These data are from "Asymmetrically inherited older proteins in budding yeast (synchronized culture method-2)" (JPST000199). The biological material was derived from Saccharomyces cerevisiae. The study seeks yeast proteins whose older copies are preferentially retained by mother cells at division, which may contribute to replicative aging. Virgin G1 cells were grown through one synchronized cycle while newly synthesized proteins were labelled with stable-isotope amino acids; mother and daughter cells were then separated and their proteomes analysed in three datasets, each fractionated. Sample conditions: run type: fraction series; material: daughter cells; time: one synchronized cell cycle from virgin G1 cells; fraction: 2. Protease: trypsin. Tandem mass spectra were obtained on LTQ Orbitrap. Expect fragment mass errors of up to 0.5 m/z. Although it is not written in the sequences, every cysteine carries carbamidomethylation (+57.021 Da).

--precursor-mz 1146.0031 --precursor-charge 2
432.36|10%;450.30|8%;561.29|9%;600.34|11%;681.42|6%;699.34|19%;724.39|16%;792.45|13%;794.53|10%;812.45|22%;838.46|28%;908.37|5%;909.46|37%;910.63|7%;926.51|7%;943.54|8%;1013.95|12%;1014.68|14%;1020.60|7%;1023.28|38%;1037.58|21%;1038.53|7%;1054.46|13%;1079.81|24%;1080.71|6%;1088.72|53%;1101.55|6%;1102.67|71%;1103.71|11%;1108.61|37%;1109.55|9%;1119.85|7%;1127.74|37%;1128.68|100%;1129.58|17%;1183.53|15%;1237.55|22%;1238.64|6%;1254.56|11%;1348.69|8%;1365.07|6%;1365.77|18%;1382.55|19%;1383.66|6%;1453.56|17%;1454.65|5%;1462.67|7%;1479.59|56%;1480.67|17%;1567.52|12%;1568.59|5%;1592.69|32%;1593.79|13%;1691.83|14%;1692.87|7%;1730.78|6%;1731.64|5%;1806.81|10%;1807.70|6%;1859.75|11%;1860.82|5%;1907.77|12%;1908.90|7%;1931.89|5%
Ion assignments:
y4 432.36
y5 +E 561.29
y6 +Y 724.39
y7 +N 838.46
y8 +A 909.46
y9 +Q 1037.58
y10 +A 1108.61
y11 +E 1237.55
y12 +Q 1365.77
y13 +N 1479.59
y14 +I 1592.69
y15 +V 1691.83
y16 +D 1806.81
y17 +T 1907.77
y18^2 +H 1023.28
y19^2 +M 1088.72
b5 600.34
b6 +V 699.34
b7 +I 812.45
b8 +N 926.51
b9 +Q 1054.46
b10 +E 1183.53
b11 +A 1254.56
b12 +Q 1382.55
b13 +A 1453.56
b15 +NY 1730.78
b16 +E 1859.75
y9-17 1020.60
y12-17 1348.69
y13-17 1462.67
b6-18 681.42
b7-18 794.53
b8-18 908.37
y8 M+1 910.63
y9 M+1 1038.53
y10 M+1 1109.55
y11 M+1 1238.64
b12 M+1 1383.66
b13 M+1 1454.65
y13 M+1 1480.67
y14 M+1 1593.79
y15 M+1 1692.87
b15 M+1 1731.64
y16 M+1 1807.70
b16 M+1 1860.82
y17 M+1 1908.90
ID: DMHTDVINQEAQANYEAGER (0.99)
Molecular formula: C93H143N29O37S
Theoretical neutral mass: 2289.9920 Da
Bond coverage: 16 of 19
Neutral mass: 2289.992 Da
Order taken from the database: A17-R20